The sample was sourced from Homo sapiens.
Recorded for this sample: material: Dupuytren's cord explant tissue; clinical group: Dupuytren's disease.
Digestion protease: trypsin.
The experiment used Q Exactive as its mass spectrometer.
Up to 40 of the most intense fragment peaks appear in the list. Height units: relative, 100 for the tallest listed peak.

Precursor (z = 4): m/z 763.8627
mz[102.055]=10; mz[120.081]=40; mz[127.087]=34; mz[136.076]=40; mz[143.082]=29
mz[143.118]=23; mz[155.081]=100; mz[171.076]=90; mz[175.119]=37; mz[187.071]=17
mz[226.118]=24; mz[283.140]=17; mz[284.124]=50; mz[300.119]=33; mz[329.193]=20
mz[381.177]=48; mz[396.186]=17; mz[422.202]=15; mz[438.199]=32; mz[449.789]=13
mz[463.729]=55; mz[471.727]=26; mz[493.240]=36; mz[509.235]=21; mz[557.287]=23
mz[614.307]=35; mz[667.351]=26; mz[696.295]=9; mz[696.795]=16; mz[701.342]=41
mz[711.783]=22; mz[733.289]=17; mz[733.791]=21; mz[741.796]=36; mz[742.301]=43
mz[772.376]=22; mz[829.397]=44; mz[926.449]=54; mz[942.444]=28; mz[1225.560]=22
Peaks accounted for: 175.119 is y1; 329.193 is y3; 557.287 is y5; 614.307 is y6; 701.342 is y7; 772.376 is y8; 829.397 is y9; 926.449 is y10; 463.729 is y10++; 1225.560 is y13; 143.118 is a2; 226.118 is int PGA; 283.140 is int GPQ; 284.124 is int PGE; 300.119 is int GEP(ox); 381.177 is int PPGE; 396.186 is int P(ox)GPQ; 422.202 is int PGP(ox)PG; 493.240 is int PGP(ox)PGA; 509.235 is int P(ox)PGAP(ox)G; 102.055 is imm(E); 120.081 is imm(F)
Call: GLPGP(ox)PGAP(ox)GPQGFQGPPGEP(ox)GEPGASGPMGPR (prob. 0.15) or GLPGPPGAP(ox)GPQGFQGP(ox)PGEP(ox)GEPGASGPMGPR (prob. 0.15) or anything else (prob. 0.70)